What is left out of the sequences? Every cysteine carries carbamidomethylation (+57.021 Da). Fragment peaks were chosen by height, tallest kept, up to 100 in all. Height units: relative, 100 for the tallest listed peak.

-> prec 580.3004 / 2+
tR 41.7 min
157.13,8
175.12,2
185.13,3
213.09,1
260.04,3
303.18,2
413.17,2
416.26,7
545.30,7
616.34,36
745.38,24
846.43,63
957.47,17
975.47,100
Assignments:
- 175.12: y1 +R
- 303.18: y2 +Q
- 416.26: y3 +L
- 545.30: y4 +E
- 616.34: y5 +A
- 745.38: y6 +E
- 846.43: y7 +T
- 975.47: y8 +E
- 185.13: b2 +AI
- 957.47: y8-18
- 157.13: a2
Candidate: AIETEAELQR [0.99]
Molecular formula: C48H82N14O19 | Intensity explained: 98% | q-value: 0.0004 | From protein: Major vault protein (MVP, Q14764) | Protein positions: 752-761 | Observed mass: 1158.586 Da | Termini: one end was not made by the enzyme

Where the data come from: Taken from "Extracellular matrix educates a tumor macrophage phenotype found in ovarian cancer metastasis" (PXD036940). This one is from Homo sapiens. Proteins were cut into peptides with trypsin. Mass spectrometer: Q Exactive.